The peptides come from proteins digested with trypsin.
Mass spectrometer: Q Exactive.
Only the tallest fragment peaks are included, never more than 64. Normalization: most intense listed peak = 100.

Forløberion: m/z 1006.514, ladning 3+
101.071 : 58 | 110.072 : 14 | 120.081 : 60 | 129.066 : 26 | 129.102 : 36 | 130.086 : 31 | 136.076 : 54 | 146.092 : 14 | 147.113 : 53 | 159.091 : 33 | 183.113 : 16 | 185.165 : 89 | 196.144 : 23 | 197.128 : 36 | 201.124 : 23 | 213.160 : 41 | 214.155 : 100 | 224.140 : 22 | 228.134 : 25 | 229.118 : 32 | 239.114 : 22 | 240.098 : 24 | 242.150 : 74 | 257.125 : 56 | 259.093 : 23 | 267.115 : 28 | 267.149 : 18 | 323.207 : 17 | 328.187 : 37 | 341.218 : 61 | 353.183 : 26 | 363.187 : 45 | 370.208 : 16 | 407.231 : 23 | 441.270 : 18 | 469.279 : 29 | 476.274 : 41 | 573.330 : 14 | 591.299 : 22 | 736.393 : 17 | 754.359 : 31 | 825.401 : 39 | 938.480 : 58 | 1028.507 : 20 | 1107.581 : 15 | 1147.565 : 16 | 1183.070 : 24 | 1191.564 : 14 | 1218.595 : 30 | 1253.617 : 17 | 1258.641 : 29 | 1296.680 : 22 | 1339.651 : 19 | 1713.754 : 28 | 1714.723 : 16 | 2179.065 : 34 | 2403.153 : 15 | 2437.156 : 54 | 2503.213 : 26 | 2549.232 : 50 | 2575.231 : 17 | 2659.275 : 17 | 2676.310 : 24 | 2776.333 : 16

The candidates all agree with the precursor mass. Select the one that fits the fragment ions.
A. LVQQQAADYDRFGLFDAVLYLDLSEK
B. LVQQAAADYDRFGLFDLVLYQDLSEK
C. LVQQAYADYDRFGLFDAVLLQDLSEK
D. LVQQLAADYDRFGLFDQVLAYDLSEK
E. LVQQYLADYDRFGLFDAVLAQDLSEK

D, i.e. LVQQLAADYDRFGLFDQVLAYDLSEK.

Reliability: 99%
Peaks accounted for:
int QL-CO	214.155
a2	185.165
int QL	242.150
b3	341.218
imm F	120.081
y8	938.480
imm Q	101.071
int QQ	257.125
imm Y	136.076
y1	147.113
y22	2549.232
y3	363.187
b2	213.160
y4	476.274
y7	825.401
y1-H2O	129.102
y18	2179.065
int DL	229.118
y6	754.359
y1-NH3	130.086
y21²⁺	1218.595
b4	469.279
int VQ	228.134
y20²⁺	1183.070
int LS	201.124
y5	591.299
y23-H2O	2659.275
b3-H2O	323.207
int LS-H2O	183.113
y19²⁺	1147.565
int QQL	370.208